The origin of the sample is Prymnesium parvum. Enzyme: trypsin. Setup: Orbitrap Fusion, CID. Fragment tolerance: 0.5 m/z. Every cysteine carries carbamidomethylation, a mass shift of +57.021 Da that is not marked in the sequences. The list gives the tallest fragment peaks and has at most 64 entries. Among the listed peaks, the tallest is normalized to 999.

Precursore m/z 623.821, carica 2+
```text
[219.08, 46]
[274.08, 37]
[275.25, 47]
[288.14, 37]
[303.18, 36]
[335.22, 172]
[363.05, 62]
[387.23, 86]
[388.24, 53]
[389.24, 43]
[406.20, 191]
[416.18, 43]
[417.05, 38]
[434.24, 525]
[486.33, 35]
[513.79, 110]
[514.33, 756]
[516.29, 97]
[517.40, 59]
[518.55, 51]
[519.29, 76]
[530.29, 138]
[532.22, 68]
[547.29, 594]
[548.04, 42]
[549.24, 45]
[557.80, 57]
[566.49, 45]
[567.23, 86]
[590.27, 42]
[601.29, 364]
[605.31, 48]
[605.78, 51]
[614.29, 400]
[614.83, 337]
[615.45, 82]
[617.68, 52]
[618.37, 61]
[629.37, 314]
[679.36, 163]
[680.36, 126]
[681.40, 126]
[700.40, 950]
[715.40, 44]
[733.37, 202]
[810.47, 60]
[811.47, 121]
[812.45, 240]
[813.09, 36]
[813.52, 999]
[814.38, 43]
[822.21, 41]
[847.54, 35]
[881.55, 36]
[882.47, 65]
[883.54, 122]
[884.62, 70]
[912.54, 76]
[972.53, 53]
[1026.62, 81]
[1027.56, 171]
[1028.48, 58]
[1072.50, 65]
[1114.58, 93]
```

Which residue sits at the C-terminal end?
Arginine, symbol R.

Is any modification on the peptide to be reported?
No.

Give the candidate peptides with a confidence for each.
GYNVLADPELR
Certainty: very high
Alternatives: nothing close

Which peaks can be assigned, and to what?
813.52	y7
700.40	y6
514.33	y4
547.29	b5
434.24	b4
601.29	b6-NH3
614.83	precursor-H2O++
629.37	y5
812.45	b8-H2O
733.37	b7
406.20	a4
335.22	b3
530.29	b5-NH3
513.79	y9++
1026.62	y9
912.54	y8
519.29	a5
1072.50	b10
618.37	b6
715.40	b7-H2O
814.38	y7 M+1
416.18	b4-H2O
288.14	y2

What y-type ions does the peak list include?
y2, y4, y5, y6, y7, y8 and y9.

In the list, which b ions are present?
b3, b4, b5, b6, b7 and b10.

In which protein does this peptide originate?
Glutaredoxin domain-containing protein (AB1Y20_006515, A0AB34J0W2), residues 105 to 115.

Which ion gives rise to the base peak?
Ion y7 is the peak at m/z 813.52: the last 7 residues (LADPELR), charge 1+.